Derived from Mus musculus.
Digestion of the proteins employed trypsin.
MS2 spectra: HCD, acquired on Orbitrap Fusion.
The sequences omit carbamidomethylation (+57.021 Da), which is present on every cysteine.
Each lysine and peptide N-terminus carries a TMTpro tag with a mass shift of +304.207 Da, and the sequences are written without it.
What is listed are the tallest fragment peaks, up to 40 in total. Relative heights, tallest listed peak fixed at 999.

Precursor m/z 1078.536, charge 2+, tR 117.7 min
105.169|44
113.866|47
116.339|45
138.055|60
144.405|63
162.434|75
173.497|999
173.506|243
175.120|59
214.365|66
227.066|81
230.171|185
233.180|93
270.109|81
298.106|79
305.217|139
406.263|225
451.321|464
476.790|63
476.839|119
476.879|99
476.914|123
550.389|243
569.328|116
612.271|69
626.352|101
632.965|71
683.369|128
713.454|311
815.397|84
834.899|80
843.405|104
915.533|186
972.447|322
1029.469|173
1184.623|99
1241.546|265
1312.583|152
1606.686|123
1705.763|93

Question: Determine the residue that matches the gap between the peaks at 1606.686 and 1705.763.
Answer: gap=99.077; residue=valine (V); residue mass=99.068

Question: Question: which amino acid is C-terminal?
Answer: Lysine (K).

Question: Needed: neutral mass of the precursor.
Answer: A neutral mass of 2155.057 Da follows from (m/z − 1.00728) × 2.

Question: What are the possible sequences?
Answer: TYGGCEGPDAMYVK - 0.99

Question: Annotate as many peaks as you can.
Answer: [(451.321, "y1"), (550.389, "y2"), (713.454, "y3"), (915.533, "y5"), (1184.623, "y8"), (406.263, "b1"), (569.328, "b2"), (626.352, "b3"), (683.369, "b4"), (843.405, "b5"), (972.447, "b6"), (1029.469, "b7"), (1241.546, "b9"), (1312.583, "b10"), (1606.686, "b12"), (1705.763, "b13"), (270.109, "internal-GPD"), (305.217, "tag ion")]

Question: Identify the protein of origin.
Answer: Elongin-C (Eloc, P83940), residues 7 to 20.

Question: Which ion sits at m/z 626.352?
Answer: m/z 626.352 is due to b3, that is, the first 3 residues (TYG), charge 1+.